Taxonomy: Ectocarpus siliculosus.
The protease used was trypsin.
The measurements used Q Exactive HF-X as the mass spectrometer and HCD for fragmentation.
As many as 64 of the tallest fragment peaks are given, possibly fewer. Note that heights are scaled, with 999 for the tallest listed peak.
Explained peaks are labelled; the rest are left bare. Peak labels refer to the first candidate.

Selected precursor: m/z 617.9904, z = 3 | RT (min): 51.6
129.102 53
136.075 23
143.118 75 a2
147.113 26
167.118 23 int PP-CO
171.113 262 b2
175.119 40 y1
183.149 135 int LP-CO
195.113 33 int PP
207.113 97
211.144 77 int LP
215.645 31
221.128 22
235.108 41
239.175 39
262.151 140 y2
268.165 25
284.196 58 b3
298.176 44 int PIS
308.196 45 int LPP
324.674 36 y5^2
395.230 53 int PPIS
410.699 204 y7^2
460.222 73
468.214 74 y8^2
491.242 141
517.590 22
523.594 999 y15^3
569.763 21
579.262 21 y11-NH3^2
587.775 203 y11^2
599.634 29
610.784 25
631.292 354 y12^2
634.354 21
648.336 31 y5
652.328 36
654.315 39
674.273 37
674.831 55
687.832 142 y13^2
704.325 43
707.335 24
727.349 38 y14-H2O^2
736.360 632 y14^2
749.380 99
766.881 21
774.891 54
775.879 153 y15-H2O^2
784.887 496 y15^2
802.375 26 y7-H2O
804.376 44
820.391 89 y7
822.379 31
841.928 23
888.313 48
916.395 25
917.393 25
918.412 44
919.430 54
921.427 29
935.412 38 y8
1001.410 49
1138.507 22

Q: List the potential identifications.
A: VALPPISPAAN(deam)GDRTESR (confidence 0.99)